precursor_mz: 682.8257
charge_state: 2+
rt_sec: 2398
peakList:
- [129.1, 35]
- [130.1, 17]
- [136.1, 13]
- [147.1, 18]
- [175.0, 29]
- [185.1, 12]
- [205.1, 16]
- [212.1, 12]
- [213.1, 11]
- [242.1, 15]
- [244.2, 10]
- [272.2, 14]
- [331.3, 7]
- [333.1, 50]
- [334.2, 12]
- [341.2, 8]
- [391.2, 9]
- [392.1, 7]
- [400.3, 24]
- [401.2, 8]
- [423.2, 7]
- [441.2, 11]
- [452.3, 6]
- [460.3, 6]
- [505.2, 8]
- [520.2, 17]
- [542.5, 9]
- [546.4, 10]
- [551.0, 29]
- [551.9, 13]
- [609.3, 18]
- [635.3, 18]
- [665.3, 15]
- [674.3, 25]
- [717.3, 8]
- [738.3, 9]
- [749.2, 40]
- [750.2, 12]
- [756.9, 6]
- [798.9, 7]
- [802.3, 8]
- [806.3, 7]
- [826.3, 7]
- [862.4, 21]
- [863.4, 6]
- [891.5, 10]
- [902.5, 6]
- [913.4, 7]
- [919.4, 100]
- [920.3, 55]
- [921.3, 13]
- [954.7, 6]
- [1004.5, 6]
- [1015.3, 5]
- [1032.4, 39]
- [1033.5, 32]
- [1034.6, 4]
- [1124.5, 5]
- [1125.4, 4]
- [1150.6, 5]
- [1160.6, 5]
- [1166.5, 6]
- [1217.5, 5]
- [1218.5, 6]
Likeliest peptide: FGQLGLNDETDR 0.99
Modified residues: none; Formula: C57H89N17O22; Calculated monoisotopic mass: 1363.6368 Da; Mass error: +0.0 ppm; Explained intensity: 47%; Residues whose order the peaks leave open: T10-D11
Matched peaks:
mz,ion
175.0,y1
205.1,b2
333.1,b3
391.2,y3
460.3,y8(2+)
520.2,y4
609.3,y11(2+)
635.3,y5
749.2,y6
750.2,y6 isotope
862.4,y7
863.4,y7 isotope
919.4,y8
920.3,y8 isotope
1015.3,y9-NH3
1032.4,y9
1160.6,y10
1217.5,y11

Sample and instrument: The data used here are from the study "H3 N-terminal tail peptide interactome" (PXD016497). Origin (species): Xenopus laevis. Sample details: material: egg extract; extract: biotinylated H3.3 N-terminal tail peptide pull-down, streptavidin beads. Enzyme used for proteolysis: trypsin. Acquisition: HCD on Orbitrap Fusion. The fragment scans are low resolution (about ±0.5 m/z).